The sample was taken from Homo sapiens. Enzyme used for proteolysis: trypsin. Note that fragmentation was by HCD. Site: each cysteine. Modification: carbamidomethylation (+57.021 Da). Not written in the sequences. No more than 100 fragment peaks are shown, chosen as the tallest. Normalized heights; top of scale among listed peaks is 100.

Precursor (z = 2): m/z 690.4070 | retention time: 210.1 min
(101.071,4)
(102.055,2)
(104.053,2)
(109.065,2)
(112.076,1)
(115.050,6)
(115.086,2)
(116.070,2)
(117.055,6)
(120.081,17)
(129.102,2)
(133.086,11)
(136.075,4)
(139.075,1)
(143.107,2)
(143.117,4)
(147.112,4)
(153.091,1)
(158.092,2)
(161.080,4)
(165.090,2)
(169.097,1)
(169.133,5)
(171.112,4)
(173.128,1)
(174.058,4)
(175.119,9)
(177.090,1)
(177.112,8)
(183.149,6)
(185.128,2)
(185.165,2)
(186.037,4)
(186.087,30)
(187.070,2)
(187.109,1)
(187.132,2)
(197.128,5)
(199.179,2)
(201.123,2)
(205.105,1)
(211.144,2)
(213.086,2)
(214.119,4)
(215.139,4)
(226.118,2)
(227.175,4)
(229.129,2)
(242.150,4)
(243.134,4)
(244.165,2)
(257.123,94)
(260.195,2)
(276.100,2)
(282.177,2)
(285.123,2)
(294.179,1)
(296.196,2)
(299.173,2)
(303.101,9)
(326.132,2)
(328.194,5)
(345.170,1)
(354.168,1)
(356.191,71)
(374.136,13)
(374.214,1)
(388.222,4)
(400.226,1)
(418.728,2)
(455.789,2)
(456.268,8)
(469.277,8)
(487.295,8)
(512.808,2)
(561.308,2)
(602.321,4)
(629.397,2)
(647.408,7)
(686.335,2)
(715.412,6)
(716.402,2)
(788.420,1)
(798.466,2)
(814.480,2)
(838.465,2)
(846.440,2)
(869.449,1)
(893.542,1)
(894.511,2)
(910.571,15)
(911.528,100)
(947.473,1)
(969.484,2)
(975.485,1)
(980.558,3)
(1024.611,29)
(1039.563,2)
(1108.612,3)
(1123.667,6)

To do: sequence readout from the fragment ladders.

The precursor at m/z 690.4070, charge 2+, has a neutral mass of 1378.799 Da.

y fragments, read from the C-terminus, starting with one water and one proton (19.018):
y1 175.119: +156.101 = R
y3 374.214: +199.095 = a gap, perhaps A + Q
y4 487.295: +113.081 = L/I
y5 602.321: +115.026 = D
y6 715.412: +113.091 = L/I
y7 814.480: +99.068 = V
y8 911.528: +97.048 = P
y9 1024.611: +113.083 = L/I
y10 1123.667: +99.056 = V
Subtract the last y ion from the whole peptide (MH+): 256.14 = a gap, perhaps K + Q

b ladder (N-terminus first), start = proton (1.007):
b 115.050: +114.043 = possibly N, or G + G
b 186.087: +71.037 = A
b 257.123: +71.036 = A
b 356.191: +99.068 = V
b 469.277: +113.086 = L/I

Sequence with mass gaps: [114.043 Da]AAVLPVLDL[199.095 Da]R. L stands for leucine or isoleucine, which have the same mass.

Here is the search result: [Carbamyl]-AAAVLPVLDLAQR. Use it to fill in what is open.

114.043 Da is [Carbamyl]-A, whose residues add up to 114.043.
199.095 Da is AQ, whose residues add up to 199.096.
Calculated mass 1378.793 Da; observed 1378.799 Da.

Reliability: 99%
Interpreted peaks:
ion	m/z
Q immonium	101.071
b(1)	115.050
int(AV-28)	143.117
a(2)	158.092
int(PV-28)	169.133
int(AV)	171.112
y(1)	175.119
int(LP-28)	183.149
int(LA)	185.128
b(2)	186.087
int(PV)	197.128
int(LP)	211.144
a(3)	229.129
int(AAV)	242.150
b(3)	257.123
a(4)	328.194
b(4)	356.191
y(3)	374.214
y(8)^2	456.268
b(5)	469.277
y(4)	487.295
y(9)^2	512.808
y(5)	602.321
y(6)	715.412
y(7)	814.480
y(8)-17	894.511
y(8)	911.528
y(9)	1024.611
y(10)	1123.667